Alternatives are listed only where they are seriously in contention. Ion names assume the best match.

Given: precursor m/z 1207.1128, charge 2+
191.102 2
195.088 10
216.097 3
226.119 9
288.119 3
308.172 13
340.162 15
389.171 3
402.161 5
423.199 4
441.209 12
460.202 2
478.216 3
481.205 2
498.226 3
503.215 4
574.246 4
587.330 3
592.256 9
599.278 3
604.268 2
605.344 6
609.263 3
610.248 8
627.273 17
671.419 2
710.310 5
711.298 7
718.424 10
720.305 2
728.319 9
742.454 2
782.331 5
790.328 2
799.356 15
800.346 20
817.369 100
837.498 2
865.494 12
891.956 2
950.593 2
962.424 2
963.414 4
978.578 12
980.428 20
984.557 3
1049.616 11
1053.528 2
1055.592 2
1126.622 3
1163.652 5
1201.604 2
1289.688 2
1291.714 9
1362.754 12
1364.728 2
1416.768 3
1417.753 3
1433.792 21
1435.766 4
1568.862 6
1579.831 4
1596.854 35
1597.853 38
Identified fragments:
  191.10 y2
  195.09 b2
  216.10 internal-NT
  226.12 internal-PQ
  288.12 internal-TGE
  308.17 b3
  340.16 internal-PQN
  402.16 internal-NTGE
  441.21 internal-PQNT
  460.20 y5-H2O
  478.22 y5
  574.25 y6-H2O
  587.33 b6-H2O
  592.26 y6
  605.34 b6
  627.27 internal-PQNTGE
  718.42 b7
  799.36 y8-H2O
  800.35 y8-NH3
  817.37 y8
  837.50 a8
  865.49 b8
  962.42 y9-H2O
  963.41 y9-NH3
  978.58 b9
  980.43 y9
  1049.62 b10
  1163.65 b11
  1291.71 b12
  1362.75 b13
  1416.77 b14-NH3
  1433.79 b14
  1568.86 a15
  1579.83 b15-NH3
  1596.85 b15
  1597.85 b15 iso1
Rank 1: GHIPSLLFLANQAAYPQNTGETA (confident)
Modified residues: none; Formula: C108H165N29O34; Mass error: +1.5 ppm; Intensity explained: 83%; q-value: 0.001; Protein match: Sel1 domain protein repeat-containing protein (Amuc_2163, B2UPU2); Residues: 607-629; Taxon: Akkermansia muciniphila; Termini: one end was not made by the enzyme; Residues whose order the peaks leave open: G1-H2, P4-L6, P16-Q17, T19-E21, T22-A23

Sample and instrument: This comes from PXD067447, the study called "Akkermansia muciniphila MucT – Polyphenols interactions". Sampled organism(s): Akkermansia muciniphila ATCC BAA-835. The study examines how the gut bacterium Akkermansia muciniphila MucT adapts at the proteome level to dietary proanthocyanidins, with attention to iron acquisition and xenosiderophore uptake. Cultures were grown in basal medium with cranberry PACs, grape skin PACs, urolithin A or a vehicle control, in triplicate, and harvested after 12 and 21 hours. Recorded for this sample: strain: MucT (ATCC BAA-835); material: cells; medium: basal medium; treatment: vehicle control; time: 21 h. Proteins were digested with trypsin. For these measurements the instrument was Orbitrap Exploris 480 and fragmentation was done by HCD.